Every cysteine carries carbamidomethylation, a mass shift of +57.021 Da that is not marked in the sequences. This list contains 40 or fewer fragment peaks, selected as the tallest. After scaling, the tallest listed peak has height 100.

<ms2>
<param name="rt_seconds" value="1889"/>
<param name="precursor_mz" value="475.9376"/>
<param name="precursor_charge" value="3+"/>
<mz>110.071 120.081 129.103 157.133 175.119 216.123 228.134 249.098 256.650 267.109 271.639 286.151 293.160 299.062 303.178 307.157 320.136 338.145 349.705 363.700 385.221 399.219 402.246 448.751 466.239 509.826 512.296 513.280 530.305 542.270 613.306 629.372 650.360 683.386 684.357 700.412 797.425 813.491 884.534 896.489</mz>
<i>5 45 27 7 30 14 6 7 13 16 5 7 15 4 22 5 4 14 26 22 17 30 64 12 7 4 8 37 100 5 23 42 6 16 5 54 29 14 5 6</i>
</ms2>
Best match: FKEHALAVQVQR
Estimated probability: 99%
Close rivals: none found
Calculated mass: 1424.7888 Da | Matched intensity: 84% | Backbone bonds with an ion: 8 of 11 | Taxon: Homo sapiens | Measured neutral mass: 1424.791 Da | Order taken from the database: F1-H4
Fragment matches: y1 = 175.12 | y2 = 303.18 | y3 = 402.25 | y4 = 530.31 | y5 = 629.37 | y6 = 700.41 | y7 = 813.49 | y8 = 884.53 | b4 = 542.27 | b4²⁺ = 271.64 | b5 = 613.31 | b5²⁺ = 307.16 | b6²⁺ = 363.70 | b7 = 797.43 | b7²⁺ = 399.22 | b8 = 896.49 | b8²⁺ = 448.75 | y2-NH3 = 286.15 | y3-NH3 = 385.22 | y4-H2O = 512.30 | y4-NH3 = 513.28 | y6-NH3 = 683.39 | internal VQ = 228.13 | internal EH-H2O = 249.10 | internal EH = 267.11 | internal EHA-H2O = 320.14 | internal EHA = 338.15 | internal KEHA = 466.24 | imm H = 110.07 | imm F = 120.08

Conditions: Derived from Homo sapiens. Which fragmentation method? HCD.